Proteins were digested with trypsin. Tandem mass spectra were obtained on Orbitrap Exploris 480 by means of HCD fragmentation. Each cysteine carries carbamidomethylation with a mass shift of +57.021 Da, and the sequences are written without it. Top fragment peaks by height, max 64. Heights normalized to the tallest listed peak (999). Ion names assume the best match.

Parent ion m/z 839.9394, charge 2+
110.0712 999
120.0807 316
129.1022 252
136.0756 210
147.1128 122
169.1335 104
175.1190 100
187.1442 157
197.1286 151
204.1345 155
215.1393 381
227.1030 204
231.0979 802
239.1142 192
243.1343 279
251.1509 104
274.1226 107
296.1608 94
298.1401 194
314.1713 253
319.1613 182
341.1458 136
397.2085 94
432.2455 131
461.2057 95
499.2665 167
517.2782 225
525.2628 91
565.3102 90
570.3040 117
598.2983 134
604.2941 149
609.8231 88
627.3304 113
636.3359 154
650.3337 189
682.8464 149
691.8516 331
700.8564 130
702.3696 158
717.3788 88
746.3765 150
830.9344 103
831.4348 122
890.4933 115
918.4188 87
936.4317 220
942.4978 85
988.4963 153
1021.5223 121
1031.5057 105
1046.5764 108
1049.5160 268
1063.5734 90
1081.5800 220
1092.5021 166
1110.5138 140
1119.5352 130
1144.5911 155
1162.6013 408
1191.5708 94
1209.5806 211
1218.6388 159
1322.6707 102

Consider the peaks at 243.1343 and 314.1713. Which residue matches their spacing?
Gap: 71.0370 | Match: alanine (A) | Residue mass: 71.0371

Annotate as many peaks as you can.
y4 (517.2782), y10 (1081.5800), y11 +H (1218.6388), y11^2 (609.8231), b2 +EL (243.1343), b3 +A (314.1713), b5 +FH (598.2983), b9 (936.4317), b10 +L (1049.5160), b10^2 (525.2628), b11 +L (1162.6013), b12^2 +H (650.3337), b13^2 +T (700.8564), y4-H2O (499.2665), y10-H2O (1063.5734), b3-H2O (296.1608), b9-H2O (918.4188), b10-H2O (1031.5057), b11-H2O (1144.5911), b13-H2O^2 (691.8516), a2 (215.1393), a5 (570.3040), a10 (1021.5223), precursor-H2O^2 (830.9344), HT internal (239.1142), HL internal (251.1509), imm H (110.0712), imm F (120.0807), precursor-H2O^2+i (831.4348)

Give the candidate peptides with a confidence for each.
ELAFHGSGHLLHTLF
Match probability: 99%
Could also be: -

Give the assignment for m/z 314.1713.
Assignment for m/z 314.1713: b3, i.e. the first 3 residues (ELA), charge 1+.

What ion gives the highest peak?
The annotation at m/z 110.0712 is imm H, which stands for the immonium ion of histidine.

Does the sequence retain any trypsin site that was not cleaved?
Zero.